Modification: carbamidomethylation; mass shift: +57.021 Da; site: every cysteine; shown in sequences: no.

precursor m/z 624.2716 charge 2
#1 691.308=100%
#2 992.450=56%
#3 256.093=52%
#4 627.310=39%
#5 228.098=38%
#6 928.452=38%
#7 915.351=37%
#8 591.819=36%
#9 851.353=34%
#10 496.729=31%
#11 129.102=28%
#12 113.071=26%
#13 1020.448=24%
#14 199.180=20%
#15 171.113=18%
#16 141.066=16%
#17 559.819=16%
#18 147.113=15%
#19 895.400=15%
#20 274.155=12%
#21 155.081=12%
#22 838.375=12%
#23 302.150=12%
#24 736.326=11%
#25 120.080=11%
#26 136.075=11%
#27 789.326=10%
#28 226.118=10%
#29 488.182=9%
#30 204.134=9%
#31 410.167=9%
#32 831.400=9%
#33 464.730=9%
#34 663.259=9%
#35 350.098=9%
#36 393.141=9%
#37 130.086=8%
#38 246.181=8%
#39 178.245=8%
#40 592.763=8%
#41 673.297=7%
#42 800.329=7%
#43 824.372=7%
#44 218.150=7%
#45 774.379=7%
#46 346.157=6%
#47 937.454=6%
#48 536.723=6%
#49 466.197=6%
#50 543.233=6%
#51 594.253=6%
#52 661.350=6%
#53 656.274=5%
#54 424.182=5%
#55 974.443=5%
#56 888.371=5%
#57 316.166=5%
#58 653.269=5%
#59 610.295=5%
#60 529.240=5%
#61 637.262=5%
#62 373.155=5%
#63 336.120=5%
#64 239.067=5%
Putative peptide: (+26)-NDPGFPQM(ox)DGK
P(correct): 0.80
Measured neutral mass: 1246.529 Da
Explained peaks:
m/z 113.071: a1
m/z 120.080: immonium F
m/z 129.102: y1-18
m/z 130.086: y1-17
m/z 141.066: b1
m/z 147.113: y1
m/z 155.081: PG internal
m/z 204.134: y2
m/z 226.118: PQ internal
m/z 228.098: a2
m/z 239.067: b2-17
m/z 256.093: b2
m/z 302.150: PGF internal
m/z 336.120: b3-17
m/z 346.157: y6^2
m/z 373.155: PQM(ox) internal
m/z 393.141: b4-17
m/z 410.167: b4
m/z 464.730: y9-64^2
m/z 466.197: y4
m/z 488.182: PQM(ox)D internal
m/z 496.729: y9^2
m/z 594.253: y5
m/z 627.310: y6-64
m/z 637.262: b6-17
m/z 673.297: y6-18
m/z 691.308: y6
m/z 774.379: y7-64
m/z 831.400: y8-64
m/z 838.375: y7
m/z 895.400: y8
m/z 928.452: y9-64
m/z 974.443: y9-18
m/z 992.450: y9

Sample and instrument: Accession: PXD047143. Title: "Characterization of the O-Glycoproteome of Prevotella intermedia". The specimen is from Prevotella intermedia ATCC 25611 = DSM 20706. Conditions of this sample: strain: ATCC 25611. Digestion: trypsin. The mass spectrometer was Orbitrap Fusion Lumos.